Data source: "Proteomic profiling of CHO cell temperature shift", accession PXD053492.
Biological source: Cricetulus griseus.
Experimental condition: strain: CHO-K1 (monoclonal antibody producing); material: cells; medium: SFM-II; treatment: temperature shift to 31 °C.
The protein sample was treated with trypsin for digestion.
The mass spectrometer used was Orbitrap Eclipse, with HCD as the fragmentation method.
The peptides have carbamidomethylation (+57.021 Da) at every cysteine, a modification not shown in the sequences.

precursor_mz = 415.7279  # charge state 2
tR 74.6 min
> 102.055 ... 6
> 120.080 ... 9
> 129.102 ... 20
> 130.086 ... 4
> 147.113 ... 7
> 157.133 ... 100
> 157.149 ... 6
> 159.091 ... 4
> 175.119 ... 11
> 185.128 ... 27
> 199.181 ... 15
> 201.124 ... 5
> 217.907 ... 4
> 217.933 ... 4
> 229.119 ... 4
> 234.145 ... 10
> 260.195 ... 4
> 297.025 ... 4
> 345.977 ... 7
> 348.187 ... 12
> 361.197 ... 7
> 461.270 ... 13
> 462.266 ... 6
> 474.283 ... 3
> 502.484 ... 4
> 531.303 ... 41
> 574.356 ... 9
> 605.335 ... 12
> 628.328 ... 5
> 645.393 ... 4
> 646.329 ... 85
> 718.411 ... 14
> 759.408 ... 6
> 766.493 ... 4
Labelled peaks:
| m/z | ion |
|---|---|
| 157.133 | a2 |
| 646.329 | y5 |
| 531.303 | y4 |
| 185.128 | b2 |
| 175.119 | y1 |
| 361.197 | y2 |
| 759.408 | y6 |
| 201.124 | LD-CO internal |
| 159.091 | imm W |
| 229.119 | LD internal |
| 474.283 | y3 |
Best candidate: ALDGLWR - 99%
PTMs: none
Precursor error: -4.1 ppm
Matched intensity: 61%
Bond coverage: 6 of 6
Residues whose order the peaks leave open: none
Likely co-fragmented peptide: LKDLEALLNSK, 3+, precursor 415.25. Ions: y1 147.113, y2 234.145, y3 348.187, y4 461.270, y5 574.356, y6 645.393